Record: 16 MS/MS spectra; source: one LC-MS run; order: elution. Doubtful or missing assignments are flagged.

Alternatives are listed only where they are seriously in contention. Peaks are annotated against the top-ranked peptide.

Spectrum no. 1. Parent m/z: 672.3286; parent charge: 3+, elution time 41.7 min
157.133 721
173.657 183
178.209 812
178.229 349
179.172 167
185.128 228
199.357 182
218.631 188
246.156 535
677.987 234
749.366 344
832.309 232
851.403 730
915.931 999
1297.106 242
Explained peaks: {"246.156": "y2 +AR", "749.366": "y12^2+", "851.403": "y14^2+ +GF", "915.931": "y15^2+ +E", "185.128": "b2 +AI", "157.133": "a2"}
Leading candidate: AIEGFNQSSHQK(+114.04)NVDAR
Reliability: strong
Alternatives: nothing close
PTMs: a diglycine remnant of ubiquitin on K12
Calculated monoisotopic mass: 2013.9617 Da
Precursor mass error: +1.1 ppm

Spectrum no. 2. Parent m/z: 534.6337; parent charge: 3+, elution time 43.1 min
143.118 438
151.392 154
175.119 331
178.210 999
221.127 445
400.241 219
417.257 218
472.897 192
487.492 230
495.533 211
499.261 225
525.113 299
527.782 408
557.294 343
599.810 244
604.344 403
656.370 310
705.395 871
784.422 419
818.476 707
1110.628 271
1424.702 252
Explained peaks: {"604.344": "y4", "705.395": "y5 +T", "818.476": "y6 +L", "557.294": "b5", "656.370": "b6 +V", "784.422": "b7 +Q", "143.118": "a2"}
Leading candidate: GIKEEVQLTSK(+114.04)QK
Reliability: moderate
Alternatives: GIKEEVQLTSKQK(+114.04) (very weak)

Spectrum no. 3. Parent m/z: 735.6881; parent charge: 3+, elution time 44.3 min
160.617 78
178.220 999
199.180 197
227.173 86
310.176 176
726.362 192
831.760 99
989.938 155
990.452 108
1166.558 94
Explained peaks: {"310.176": "y2 +YK", "989.938": "y16^2+", "227.173": "b2 +LI", "1166.558": "b10", "199.180": "a2"}
Leading candidate: LIYSGKQM(+15.99)NDEK(+114.04)TAADYK
Reliability: weak
Alternatives: LIYSGK(+114.04)QM(+15.99)NDEKTAADYK (very weak)

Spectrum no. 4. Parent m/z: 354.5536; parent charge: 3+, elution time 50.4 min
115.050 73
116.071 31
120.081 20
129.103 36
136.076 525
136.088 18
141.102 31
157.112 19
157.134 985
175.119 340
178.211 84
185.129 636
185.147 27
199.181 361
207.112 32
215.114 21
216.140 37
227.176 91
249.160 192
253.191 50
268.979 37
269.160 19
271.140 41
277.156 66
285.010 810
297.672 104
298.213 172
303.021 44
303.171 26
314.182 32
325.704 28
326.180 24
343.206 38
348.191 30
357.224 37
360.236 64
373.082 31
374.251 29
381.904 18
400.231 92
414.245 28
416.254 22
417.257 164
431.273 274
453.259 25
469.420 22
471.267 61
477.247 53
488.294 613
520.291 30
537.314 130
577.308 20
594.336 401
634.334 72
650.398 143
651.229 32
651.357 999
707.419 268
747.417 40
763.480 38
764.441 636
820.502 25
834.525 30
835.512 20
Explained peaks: {"175.119": "y1 +R", "417.257": "y2 +K(+114.04)", "488.294": "y3 +A", "651.357": "y4 +Y", "326.180": "y4^2+", "764.441": "y5 +L", "185.129": "b2 +LA", "298.213": "b3 +I", "400.231": "y2-NH3", "471.267": "y3-NH3", "634.334": "y4-NH3", "747.417": "y5-NH3", "157.134": "a2", "199.181": "int(IL-CO)", "227.176": "int(IL)", "249.160": "int(LY-CO)", "277.156": "int(LY)", "314.182": "int(AK(+114.04))", "348.191": "int(LYA)", "477.247": "int(YAK(+114.04))", "136.076": "Imm-Y"}
Leading candidate: LAILYAK(+114.04)R
Reliability: very strong
Alternatives: nothing close
PTMs: a diglycine remnant of ubiquitin on K7
Calculated monoisotopic mass: 1060.6393 Da
Precursor mass error: -0.3 ppm

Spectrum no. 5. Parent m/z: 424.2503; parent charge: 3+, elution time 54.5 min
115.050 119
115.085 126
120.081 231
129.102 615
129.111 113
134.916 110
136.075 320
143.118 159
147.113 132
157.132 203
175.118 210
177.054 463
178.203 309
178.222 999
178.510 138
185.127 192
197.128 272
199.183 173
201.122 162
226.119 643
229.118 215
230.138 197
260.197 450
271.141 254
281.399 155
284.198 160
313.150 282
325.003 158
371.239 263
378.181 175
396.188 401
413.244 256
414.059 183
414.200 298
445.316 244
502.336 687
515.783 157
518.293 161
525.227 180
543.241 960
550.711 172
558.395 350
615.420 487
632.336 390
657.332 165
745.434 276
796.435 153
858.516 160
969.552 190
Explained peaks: {"147.113": "y1 +K", "518.293": "y3 +K(+114.04)E", "632.336": "y4 +N", "745.434": "y5 +L", "858.516": "y6 +I", "185.127": "b2 +LA", "284.198": "b3 +V", "413.244": "b4 +E", "129.102": "y1-H2O", "969.552": "y7-H2O", "157.132": "a2"}
Leading candidate: LAVEILNK(+114.04)EK
Reliability: very strong
Alternatives: nothing close
PTMs: a diglycine remnant of ubiquitin on K8
Calculated monoisotopic mass: 1269.7293 Da
Precursor mass error: -0.1 ppm

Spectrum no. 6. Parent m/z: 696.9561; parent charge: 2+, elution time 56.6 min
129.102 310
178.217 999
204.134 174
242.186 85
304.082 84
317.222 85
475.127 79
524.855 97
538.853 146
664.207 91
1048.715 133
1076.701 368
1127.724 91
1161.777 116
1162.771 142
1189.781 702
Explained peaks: {"204.134": "y2 +KG", "317.222": "y3 +I", "1076.701": "b9", "538.853": "b9^2+", "1189.781": "b10 +I"}
Leading candidate: AIK(+114.04)LRPIAVIKG
Reliability: weak
Alternatives: nothing close

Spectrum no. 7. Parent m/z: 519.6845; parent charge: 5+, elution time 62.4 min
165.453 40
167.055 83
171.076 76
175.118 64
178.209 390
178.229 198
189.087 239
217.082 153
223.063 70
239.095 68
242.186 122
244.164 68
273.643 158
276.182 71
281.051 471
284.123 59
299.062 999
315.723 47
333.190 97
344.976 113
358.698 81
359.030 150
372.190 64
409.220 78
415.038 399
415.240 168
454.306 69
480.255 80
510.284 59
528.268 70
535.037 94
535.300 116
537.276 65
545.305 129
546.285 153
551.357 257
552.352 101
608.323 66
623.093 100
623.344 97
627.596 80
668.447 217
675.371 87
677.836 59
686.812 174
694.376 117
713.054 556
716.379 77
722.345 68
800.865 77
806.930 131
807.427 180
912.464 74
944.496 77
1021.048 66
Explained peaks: {"175.118": "y1 +R", "409.220": "y3 +AY", "546.285": "y4 +H", "273.643": "y4^2+", "716.379": "y6 +GL", "358.698": "y6^2+", "415.240": "y7^2+ +L", "944.496": "y8 +D", "537.276": "y9^2+ +E", "806.930": "y13^2+", "713.054": "y18^3+", "217.082": "b2 +SE", "807.427": "b21^3+", "528.268": "y9-H2O^2+", "189.087": "a2", "284.123": "int(PGE)"}
Leading candidate: SELKPGELKPLSK(+114.04)EDLGLHAYR
Reliability: moderate
Alternatives: SELK(+114.04)PGELKPLSKEDLGLHAYR (very weak)

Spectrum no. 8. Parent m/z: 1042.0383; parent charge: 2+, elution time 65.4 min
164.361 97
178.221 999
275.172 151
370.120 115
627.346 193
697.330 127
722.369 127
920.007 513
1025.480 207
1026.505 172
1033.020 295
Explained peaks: {"275.172": "y2 +QK", "920.007": "y15^2+", "627.346": "b5", "1025.480": "b9", "1033.020": "parent-H2O^2+"}
Leading candidate: EDLRLPEGDLGK(+114.04)EIEQK
Reliability: strong
Alternatives: nothing close
PTMs: a diglycine remnant of ubiquitin on K12
Calculated monoisotopic mass: 2082.0593 Da
Precursor mass error: +1.3 ppm

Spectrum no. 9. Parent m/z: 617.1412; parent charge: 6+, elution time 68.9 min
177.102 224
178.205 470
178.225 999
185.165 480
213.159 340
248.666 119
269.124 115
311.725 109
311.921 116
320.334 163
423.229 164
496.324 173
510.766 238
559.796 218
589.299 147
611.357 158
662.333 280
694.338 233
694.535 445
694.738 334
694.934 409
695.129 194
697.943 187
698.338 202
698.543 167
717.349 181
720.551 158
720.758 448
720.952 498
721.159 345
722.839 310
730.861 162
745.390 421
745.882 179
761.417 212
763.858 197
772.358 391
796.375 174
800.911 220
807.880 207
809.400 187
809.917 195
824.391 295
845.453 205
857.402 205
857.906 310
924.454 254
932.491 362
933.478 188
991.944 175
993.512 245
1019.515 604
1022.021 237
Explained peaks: {"496.324": "y4", "248.666": "y4^2+", "611.357": "y5 +D", "845.453": "y7 +SF", "423.229": "y7^2+", "932.491": "y8 +S", "1019.515": "y9 +S", "559.796": "y10^2+ +V", "745.390": "y12^2+ +K(+114.04)E", "662.333": "y17^3+", "213.159": "b2 +VL", "772.358": "b13^2+", "857.402": "b15^2+ +LG", "694.338": "b19^3+", "800.911": "y13-NH3^2+", "185.165": "a2", "269.124": "int(PGN)", "857.906": "b15^2+ isotope"}
Leading candidate: VLQHYQESDKGEELGPGNVQK(+114.04)EVSSSFDHVIK
Reliability: strong
Alternatives: nothing close
PTMs: a diglycine remnant of ubiquitin on K21
Calculated monoisotopic mass: 3696.8020 Da
Precursor mass error: +0.4 ppm

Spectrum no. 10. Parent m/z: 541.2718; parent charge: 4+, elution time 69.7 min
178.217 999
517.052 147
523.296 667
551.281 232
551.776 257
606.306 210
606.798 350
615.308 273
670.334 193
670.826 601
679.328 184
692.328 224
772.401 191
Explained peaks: {"772.401": "y5", "551.281": "y8^2+ +LES", "615.308": "y9^2+ +Q", "679.328": "y10^2+ +Q", "692.328": "b6", "606.306": "y9-H2O^2+", "606.798": "y9-NH3^2+", "670.334": "y10-H2O^2+", "670.826": "y10-NH3^2+"}
Leading candidate: LGTQEYLQQLESHMK(+114.04)SR
Reliability: strong
Alternatives: nothing close
PTMs: a diglycine remnant of ubiquitin on K15
Calculated monoisotopic mass: 2161.0586 Da
Precursor mass error: -0.2 ppm

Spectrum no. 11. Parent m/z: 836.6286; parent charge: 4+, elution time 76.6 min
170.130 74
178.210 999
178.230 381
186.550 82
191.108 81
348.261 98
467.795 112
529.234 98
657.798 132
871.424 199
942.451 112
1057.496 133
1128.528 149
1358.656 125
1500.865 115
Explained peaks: {"1358.656": "y11", "871.424": "b7", "942.451": "b8 +A", "1057.496": "b9 +D", "529.234": "b9^2+", "1128.528": "b10 +A", "657.798": "b12^2+ +AD"}
Leading candidate: LREEEVDADAADAAAAEEEDGEFLGM(+15.99)K(+114.04)GFK
Reliability: weak
Alternatives: nothing close

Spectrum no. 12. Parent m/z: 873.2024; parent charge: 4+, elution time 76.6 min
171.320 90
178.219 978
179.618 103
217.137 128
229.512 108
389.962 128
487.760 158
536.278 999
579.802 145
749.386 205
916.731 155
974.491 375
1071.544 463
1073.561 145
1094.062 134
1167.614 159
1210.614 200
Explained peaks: {"749.386": "y6", "974.491": "y8 +PQ", "487.760": "y8^2+", "1071.544": "y9 +P", "536.278": "y9^2+", "579.802": "y10^2+ +S", "217.137": "a2"}
Leading candidate: LMQMSLATSGVK(+114.04)AHPPVTSAPLSPPQPNDLYK
Reliability: weak
Alternatives: nothing close

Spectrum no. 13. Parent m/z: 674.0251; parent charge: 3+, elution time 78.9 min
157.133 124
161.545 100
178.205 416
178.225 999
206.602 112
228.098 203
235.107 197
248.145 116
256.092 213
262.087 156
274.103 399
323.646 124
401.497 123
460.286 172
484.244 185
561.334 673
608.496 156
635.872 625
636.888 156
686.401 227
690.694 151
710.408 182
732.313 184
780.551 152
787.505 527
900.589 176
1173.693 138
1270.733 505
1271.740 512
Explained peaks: {"460.286": "y3 +K(+114.04)AK", "561.334": "y4 +T", "787.505": "y6 +LI", "900.589": "y7 +L", "1173.693": "y10 +GSE", "1270.733": "y11 +P", "635.872": "y11^2+", "686.401": "y12^2+ +T", "274.103": "b3 +DGT", "256.092": "b3-H2O", "732.313": "b7-H2O", "1271.740": "y11 isotope"}
Leading candidate: DGTIDFTPGSELLITK(+114.04)AK
Reliability: strong
Alternatives: nothing close
PTMs: a diglycine remnant of ubiquitin on K16
Calculated monoisotopic mass: 2019.0524 Da
Precursor mass error: +0.5 ppm

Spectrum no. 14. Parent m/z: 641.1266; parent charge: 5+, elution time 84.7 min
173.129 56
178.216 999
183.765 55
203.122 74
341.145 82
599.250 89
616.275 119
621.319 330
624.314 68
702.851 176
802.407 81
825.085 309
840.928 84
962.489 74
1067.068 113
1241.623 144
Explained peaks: {"802.407": "y7", "1241.623": "y11", "621.319": "y11^2+", "702.851": "y12^2+ +Y", "840.928": "y14^2+ +YL", "1067.068": "y17^2+ +PLK(+114.04)", "825.085": "y20^3+ +PEN", "616.275": "b6", "599.250": "b6-NH3", "203.122": "a2", "341.145": "int(PEN)"}
Leading candidate: VMAAENIPENPLK(+114.04)YLYPNIDKDHAFGK
Reliability: strong
Alternatives: nothing close
PTMs: a diglycine remnant of ubiquitin on K13
Calculated monoisotopic mass: 3200.5965 Da
Precursor mass error: +0.0 ppm

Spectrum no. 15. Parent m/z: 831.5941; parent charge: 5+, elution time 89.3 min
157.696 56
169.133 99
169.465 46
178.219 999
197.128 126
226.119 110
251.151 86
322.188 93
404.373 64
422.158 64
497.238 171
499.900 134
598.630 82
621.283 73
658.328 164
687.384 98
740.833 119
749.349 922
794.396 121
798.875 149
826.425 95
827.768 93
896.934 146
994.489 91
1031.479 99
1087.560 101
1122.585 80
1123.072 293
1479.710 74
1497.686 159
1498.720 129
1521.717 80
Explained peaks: {"658.328": "y5", "1497.686": "y12", "749.349": "y12^2+", "499.900": "y12^3+", "798.875": "y13^2+ +V", "896.934": "y15^2+ +PV", "497.238": "b5", "1031.479": "b9", "740.833": "y12-NH3^2+", "1479.710": "y24-H2O^2+", "169.133": "int(PV-CO)", "197.128": "int(PV)", "226.119": "int(PQ)", "422.158": "int(YEE)", "687.384": "int(PK(+114.04)FLS)"}
Leading candidate: GDPQVYEELFSYSC(+57.02)PK(+114.04)FLSPVVPNYDNVHPNYHK
Reliability: weak
Alternatives: nothing close

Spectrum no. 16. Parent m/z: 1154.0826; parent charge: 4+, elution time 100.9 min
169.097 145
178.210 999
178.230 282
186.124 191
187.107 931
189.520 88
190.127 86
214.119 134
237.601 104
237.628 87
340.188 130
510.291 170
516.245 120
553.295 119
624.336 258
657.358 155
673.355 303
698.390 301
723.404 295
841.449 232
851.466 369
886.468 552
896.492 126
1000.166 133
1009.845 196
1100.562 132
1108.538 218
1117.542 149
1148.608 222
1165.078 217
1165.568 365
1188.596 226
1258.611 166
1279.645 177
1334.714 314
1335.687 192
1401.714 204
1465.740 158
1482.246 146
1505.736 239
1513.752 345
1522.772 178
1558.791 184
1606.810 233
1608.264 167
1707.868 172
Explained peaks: {"187.107": "y2 +PA", "657.358": "y6", "851.466": "y8 +PP", "1334.714": "y12", "1465.740": "y13 +M", "1707.868": "y14 +K(+114.04)", "1606.810": "y27^2+", "214.119": "b2 +NV", "553.295": "b5 +PEI", "624.336": "b6 +A", "723.404": "b7 +V", "886.468": "b8 +Y", "1401.714": "b13", "169.097": "y2-H2O", "186.124": "a2", "340.188": "int(PEI)", "510.291": "int(PEIAV)", "516.245": "int(PAFEA)", "673.355": "int(PEIAVY)", "698.390": "int(PPQYVL)"}
Leading candidate: NVPEIAVYPAFEAPPQYVLPTYEM(+15.99)AVK(+114.04)MPEKEPPPPYLPA
Reliability: strong
Alternatives: nothing close
PTMs: oxidation on M24 and a diglycine remnant of ubiquitin on K27
Calculated monoisotopic mass: 4612.2950 Da
Precursor mass error: +1.4 ppm

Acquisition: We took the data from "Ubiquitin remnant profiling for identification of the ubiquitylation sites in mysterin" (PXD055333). Derived from Homo sapiens. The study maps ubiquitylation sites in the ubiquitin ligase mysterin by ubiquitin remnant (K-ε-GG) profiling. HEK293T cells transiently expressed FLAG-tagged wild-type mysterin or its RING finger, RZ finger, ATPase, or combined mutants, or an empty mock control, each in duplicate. Recorded for this sample: strain: HEK293T; material: cells; genotype: mysterin wild type overexpression; extract: K-ε-GG ubiquitin remnant peptide enrichment. enzyme=trypsin. Tandem mass spectra were obtained on Orbitrap Fusion Lumos by means of HCD fragmentation.